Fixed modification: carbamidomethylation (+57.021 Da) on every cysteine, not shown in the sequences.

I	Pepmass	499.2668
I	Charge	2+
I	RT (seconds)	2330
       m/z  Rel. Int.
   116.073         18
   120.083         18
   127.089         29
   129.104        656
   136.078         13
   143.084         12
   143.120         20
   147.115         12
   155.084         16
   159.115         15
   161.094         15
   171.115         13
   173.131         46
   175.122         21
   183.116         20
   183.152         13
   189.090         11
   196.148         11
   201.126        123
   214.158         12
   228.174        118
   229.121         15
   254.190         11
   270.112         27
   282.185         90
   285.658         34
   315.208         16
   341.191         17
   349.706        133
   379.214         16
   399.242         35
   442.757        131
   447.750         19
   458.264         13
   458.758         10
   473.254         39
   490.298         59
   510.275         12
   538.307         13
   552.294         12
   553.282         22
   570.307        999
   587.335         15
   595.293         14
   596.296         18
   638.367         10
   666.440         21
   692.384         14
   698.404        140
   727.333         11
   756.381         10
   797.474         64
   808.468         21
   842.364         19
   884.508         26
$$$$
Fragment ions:
175.122 y(1)
538.307 y(4)
756.381 y(6)
214.158 a(2)
136.078 Imm-Y
Suggested sequence: QIAM(+15.99)YLSR
Estimated probability: 90%
Not ruled out: none
Modified residues: oxidation on M4 | Molecular formula: C43H72N12O13S | Theoretical neutral mass: 996.5063 Da | Precursor error: +12.8 ppm | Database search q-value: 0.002 | Observed mass: 996.519 Da | Residues the ladder does not order: Q1-I2, A3-M4, Y5-S7

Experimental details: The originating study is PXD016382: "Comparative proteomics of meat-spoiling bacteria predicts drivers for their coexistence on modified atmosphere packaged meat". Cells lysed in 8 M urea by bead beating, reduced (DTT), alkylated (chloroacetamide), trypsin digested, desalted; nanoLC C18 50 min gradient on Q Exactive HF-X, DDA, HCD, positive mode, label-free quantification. Sample conditions: material: bacterial cells; medium: meat simulation medium; time: exponential growth phase. Protein digestion was performed with trypsin. Acquisition details: instrument Q Exactive HF-X, fragmentation HCD.